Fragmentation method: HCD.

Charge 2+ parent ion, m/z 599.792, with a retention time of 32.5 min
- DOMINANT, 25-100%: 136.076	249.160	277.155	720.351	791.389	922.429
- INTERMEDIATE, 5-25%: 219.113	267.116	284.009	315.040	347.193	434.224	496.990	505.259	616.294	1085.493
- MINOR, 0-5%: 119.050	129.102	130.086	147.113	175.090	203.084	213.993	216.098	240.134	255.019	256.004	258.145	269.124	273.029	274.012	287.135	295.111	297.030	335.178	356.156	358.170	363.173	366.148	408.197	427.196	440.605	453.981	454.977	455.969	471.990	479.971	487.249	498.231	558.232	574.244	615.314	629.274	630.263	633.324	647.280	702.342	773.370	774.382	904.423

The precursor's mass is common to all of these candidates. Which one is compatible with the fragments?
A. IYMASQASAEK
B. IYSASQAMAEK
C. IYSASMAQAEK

(A)
Matched b and y fragment ions: 11 for A, 5 for B and 5 for C.

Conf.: 0.99
Ion assignments:
- 129.102: y1-H2O
- 130.086: y1-NH3
- 136.076: Imm-Y
- 147.113: y1
- 175.090: internal MA-CO
- 203.084: internal MA
- 216.098: internal SQ
- 249.160: a2
- 258.145: y2-H2O
- 267.116: internal YM-CO
- 269.124: internal ASQ-H2O
- 277.155: b2
- 287.135: internal ASQ
- 295.111: internal YM
- 347.193: y3
- 358.170: internal ASQA
- 366.148: internal YMA
- 408.197: b3
- 434.224: y4
- 487.249: y5-H2O
- 505.259: y5
- 615.314: y6-H2O
- 616.294: y6-NH3
- 633.324: y6
- 702.342: y7-H2O
- 720.351: y7
- 791.389: y8
- 904.423: y9-H2O
- 922.429: y9
- 1085.493: y10